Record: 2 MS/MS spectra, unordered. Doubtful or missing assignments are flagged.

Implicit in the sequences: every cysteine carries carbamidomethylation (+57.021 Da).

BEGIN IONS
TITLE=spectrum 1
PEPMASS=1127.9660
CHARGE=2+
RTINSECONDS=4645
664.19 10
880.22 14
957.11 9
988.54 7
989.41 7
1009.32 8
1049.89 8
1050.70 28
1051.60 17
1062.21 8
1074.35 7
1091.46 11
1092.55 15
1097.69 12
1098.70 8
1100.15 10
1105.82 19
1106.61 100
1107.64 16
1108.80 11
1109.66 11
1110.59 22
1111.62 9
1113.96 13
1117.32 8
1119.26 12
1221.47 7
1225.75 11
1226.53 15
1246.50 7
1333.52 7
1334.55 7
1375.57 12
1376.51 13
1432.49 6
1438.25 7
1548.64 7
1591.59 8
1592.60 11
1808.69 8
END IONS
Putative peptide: FVEWLQNAEEESESEGEEN [very likely]
Precursor error: -0.5 ppm | Share of listed intensity explained: 19%
Matched peaks: 664.19 -> y6 | 880.22 -> y8 | 988.54 -> b8 | 1009.32 -> y9 | 1117.32 -> b9 | 1119.26 -> precursor-H2O 2+ | 1246.50 -> b10 | 1375.57 -> b11 | 1376.51 -> b11 M+1 | 1591.59 -> b13

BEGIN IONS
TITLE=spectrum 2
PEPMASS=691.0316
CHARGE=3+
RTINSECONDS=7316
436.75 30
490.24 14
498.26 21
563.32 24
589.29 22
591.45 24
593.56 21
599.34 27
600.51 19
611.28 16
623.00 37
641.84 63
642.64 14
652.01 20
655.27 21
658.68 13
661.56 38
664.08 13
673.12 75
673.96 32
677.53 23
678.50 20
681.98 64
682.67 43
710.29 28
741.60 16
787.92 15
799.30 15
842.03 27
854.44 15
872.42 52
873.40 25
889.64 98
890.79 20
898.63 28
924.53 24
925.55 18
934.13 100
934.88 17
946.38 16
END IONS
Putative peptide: QITSISIEPGVEVEVTIADA [toss-up]
Matched peaks: 490.24 -> y5 | 563.32 -> b11 2+ | 589.29 -> y6 | 677.53 -> b13 2+ | 842.03 -> b16 2+ | 854.44 -> b8-H2O | 872.42 -> b8 | 873.40 -> b8 M+1 | 889.64 -> b17-H2O 2+ | 898.63 -> b17 2+ | 934.13 -> b18 2+ | 946.38 -> y9

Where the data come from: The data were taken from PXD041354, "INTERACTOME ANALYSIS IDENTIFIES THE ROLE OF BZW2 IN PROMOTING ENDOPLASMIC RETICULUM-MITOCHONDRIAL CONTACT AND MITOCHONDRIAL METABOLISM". Taxon: Homo sapiens. Proteins were digested with trypsin. Acquisition details: instrument Orbitrap Fusion, fragmentation CID. Low-resolution MS/MS; allow 0.5 m/z on fragment masses.